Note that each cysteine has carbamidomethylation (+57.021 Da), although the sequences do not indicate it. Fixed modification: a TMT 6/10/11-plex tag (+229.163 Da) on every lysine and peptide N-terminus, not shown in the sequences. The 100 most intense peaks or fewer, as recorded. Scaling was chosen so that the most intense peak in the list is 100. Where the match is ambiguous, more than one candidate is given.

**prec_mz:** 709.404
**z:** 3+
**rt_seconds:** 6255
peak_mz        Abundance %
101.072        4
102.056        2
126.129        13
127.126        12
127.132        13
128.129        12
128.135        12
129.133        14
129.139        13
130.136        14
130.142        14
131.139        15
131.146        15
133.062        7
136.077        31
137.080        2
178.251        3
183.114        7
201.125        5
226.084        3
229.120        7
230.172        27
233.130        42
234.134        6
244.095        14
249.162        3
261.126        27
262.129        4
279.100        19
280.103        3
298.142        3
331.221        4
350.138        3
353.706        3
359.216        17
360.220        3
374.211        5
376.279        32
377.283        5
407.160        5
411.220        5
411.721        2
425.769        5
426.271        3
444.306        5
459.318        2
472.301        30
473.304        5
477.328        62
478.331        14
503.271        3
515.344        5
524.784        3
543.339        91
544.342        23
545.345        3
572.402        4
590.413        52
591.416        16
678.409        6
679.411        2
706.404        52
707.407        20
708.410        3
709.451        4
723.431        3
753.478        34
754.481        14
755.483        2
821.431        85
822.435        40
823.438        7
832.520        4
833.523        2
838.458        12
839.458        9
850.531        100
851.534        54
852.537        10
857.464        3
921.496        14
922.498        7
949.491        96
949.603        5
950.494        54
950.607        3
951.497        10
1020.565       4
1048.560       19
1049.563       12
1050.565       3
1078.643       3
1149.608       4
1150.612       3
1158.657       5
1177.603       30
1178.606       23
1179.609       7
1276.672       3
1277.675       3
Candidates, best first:
1. ELAYDQVEVPYLTK (confidence 99%)
Matched intensity: 95% | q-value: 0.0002 | Source protein: Aminotransferase (Dhaf_2311, B8FTA8) | Location: 219-232 | Measured neutral mass: 2125.190 Da
Interpreted peaks: 101.072: Q immonium, 102.056: E immonium, 126.129: reporter, 127.126: reporter, 127.132: reporter, 128.129: reporter, 128.135: reporter, 129.133: reporter, 129.139: reporter, 130.136: reporter, 130.142: reporter, 131.139: reporter, 131.146: reporter, 136.077: Y immonium, 137.080: Y immonium M+1, 201.125: int VE-CO, 229.120: int VE, 230.172: tag ion, 233.130: int PY-CO, 234.134: int PY-CO M+1, 244.095: int DQ, 261.126: int PY, 262.129: int PY M+1, 279.100: int YD, 280.103: int YD M+1, 331.221: a1, 350.138: int AYD, 359.216: b1, 360.220: b1 M+1, 374.211: int PYL, 376.279: y1, 377.283: y1 M+1, 407.160: int YDQ, 425.769: y5++, 426.271: y5++ M+1, 444.306: a2, 459.318: y2-H2O, 472.301: b2, 473.304: b2 M+1, 477.328: y2, 478.331: y2 M+1, 515.344: a3, 543.339: b3, 544.342: b3 M+1, 545.345: b3 M+2, 572.402: y3-H2O, 590.413: y3, 591.416: y3 M+1, 678.409: a4, 679.411: a4 M+1, 706.404: b4, 707.407: b4 M+1, 708.410: b4 M+2, 753.478: y4, 754.481: y4 M+1, 755.483: y4 M+2, 821.431: b5, 822.435: b5 M+1, 823.438: b5 M+2, 832.520: y5-H2O, 833.523: y5-H2O M+1, 850.531: y5, 851.534: y5 M+1, 852.537: y5 M+2, 921.496: a6, 922.498: a6 M+1, 949.491: b6, 949.603: y6, 950.494: b6 M+1, 950.607: y6 M+1, 951.497: b6 M+2, 1020.565: a7, 1048.560: b7, 1049.563: b7 M+1, 1050.565: b7 M+2, 1078.643: y7, 1149.608: a8, 1150.612: a8 M+1, 1177.603: b8, 1178.606: b8 M+1, 1179.609: b8 M+2, 1276.672: b9, 1277.675: b9 M+1

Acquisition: Organism of origin: Desulfitobacterium hafniense DCB-2. The sample: strain: DCB-2; material: cells; extract: OFF-Gel peptide fraction; fraction: 01. Protease for the digest: trypsin. Acquisition: HCD on Orbitrap Fusion Lumos.